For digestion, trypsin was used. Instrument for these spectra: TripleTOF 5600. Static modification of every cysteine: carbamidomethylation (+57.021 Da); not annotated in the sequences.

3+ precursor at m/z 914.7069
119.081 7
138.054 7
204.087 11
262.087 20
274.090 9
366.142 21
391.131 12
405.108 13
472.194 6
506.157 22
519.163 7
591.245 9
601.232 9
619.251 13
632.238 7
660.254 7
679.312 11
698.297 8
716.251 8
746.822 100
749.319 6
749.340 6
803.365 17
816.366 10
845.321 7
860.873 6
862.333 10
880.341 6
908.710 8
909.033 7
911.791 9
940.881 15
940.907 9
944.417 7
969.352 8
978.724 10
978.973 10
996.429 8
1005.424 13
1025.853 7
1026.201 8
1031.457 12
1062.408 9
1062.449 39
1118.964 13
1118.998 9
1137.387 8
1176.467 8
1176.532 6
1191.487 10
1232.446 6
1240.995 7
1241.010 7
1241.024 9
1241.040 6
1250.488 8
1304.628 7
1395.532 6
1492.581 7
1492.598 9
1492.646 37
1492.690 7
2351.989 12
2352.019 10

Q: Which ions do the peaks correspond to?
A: 679.312 = y5, 816.366 = y6, 944.417 = y7, 1031.457 = y8, 1191.487 = y9, 698.297 = y11(2+), 1492.646 = y12, 746.822 = y12(2+), 803.365 = y13(2+), 860.873 = y14(2+), 940.881 = y15(2+), 1005.424 = y16(2+), 1062.449 = y17(2+), 1118.964 = y18(2+), 2351.989 = y19, 1176.467 = y19(2+), 1241.010 = y20(2+), 262.087 = b2, 391.131 = b3, 506.157 = b4, 619.251 = b5, 862.333 = b7, 1137.387 = b9, 1250.488 = b10, 996.429 = y16-H2O(2+), 601.232 = b5-H2O, 716.251 = b6-NH3, 845.321 = b7-NH3, 1232.446 = b10-H2O, 591.245 = a5, 908.710 = parent-H2O(3+), 909.033 = parent-NH3(3+), 405.108 = internal CED

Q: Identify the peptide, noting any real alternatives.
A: TCEDINECDIPGFCSQHCVNMR
Chance of being right: 0.99

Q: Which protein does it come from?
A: Low-density lipoprotein receptor-related protein 2 (Lrp2, P98158, Rattus norvegicus), residues 1388 to 1409; the same sequence is also encoded elsewhere (other genes: 1).

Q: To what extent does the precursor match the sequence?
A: Error in ppm: +8.3 (calculated m/z 914.6993).